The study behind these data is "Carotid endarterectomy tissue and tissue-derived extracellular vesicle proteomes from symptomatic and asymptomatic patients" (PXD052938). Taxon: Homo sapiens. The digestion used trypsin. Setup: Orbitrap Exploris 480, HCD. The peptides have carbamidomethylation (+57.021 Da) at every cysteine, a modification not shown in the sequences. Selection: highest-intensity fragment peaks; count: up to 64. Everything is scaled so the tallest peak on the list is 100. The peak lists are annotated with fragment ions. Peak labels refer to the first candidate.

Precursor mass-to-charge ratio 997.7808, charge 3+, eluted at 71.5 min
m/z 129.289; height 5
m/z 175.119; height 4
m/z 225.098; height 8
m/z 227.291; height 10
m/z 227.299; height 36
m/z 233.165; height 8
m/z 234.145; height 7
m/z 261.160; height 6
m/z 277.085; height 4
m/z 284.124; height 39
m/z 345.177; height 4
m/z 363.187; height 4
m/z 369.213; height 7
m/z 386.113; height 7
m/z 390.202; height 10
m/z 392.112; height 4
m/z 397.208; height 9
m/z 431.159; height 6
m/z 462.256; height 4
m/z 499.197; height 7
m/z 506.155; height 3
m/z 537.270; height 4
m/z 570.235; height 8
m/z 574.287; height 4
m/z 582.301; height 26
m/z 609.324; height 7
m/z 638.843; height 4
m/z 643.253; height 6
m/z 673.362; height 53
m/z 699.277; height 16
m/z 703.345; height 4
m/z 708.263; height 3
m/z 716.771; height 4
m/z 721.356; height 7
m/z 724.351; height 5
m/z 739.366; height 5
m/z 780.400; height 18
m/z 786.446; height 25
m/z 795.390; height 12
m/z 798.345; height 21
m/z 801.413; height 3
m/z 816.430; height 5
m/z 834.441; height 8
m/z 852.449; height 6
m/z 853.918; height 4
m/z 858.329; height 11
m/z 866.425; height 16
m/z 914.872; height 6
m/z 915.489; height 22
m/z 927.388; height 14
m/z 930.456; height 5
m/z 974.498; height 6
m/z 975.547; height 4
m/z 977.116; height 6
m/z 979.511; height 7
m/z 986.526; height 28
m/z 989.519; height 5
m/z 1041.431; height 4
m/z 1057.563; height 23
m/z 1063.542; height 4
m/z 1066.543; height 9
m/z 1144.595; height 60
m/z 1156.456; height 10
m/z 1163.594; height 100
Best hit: unidentified
Neutral mass: 2990.321 Da